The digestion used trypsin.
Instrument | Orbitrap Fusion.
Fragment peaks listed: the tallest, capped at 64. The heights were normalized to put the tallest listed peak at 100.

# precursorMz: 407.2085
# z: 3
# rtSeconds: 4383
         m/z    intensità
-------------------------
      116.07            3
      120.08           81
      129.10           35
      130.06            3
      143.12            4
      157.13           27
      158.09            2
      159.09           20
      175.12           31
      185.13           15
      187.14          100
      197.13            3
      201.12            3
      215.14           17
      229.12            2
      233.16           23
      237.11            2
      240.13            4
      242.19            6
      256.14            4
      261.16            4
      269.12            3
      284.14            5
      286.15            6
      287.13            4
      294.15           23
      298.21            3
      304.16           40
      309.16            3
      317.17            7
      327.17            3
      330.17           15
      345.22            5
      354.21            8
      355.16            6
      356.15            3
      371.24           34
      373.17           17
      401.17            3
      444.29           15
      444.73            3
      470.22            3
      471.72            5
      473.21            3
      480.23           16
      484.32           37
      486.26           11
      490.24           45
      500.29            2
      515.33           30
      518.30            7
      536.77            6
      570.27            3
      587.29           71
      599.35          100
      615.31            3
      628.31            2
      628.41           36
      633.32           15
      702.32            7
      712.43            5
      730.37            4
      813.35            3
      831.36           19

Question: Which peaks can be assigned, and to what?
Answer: 175.12 y1, 304.16 y2, 490.24 y3, 587.29 y4, 294.15 y4++, 702.32 y5, 831.36 y6, 480.23 y7++, 536.77 y8++, 261.16 b2, 518.30 b4, 633.32 b5, 317.17 b5++, 730.37 b6, 158.09 y1-NH3, 286.15 y2-H2O, 287.13 y2-NH3, 473.21 y3-NH3, 237.11 y3-NH3++, 570.27 y4-NH3, 813.35 y6-H2O, 471.72 y7-NH3++, 371.24 b3-H2O, 500.29 b4-H2O, 615.31 b5-H2O, 233.16 a2, 242.19 int LK, 256.14 int PW-CO, 284.14 int PW, 355.16 int KED-H2O, 373.17 int KED, 470.22 int KEDP, 486.26 int LKED, 120.08 immonium F, 159.09 immonium W

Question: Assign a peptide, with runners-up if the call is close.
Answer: FLKEDPWER
ID confidence: 99%
Also possible: nothing close
Another precursor seems to contribute: AIIAVAVR [z=2] - 185.13 b2, 298.21 b3, 345.22 y3, 444.29 y4, 515.33 y5, 628.41 y6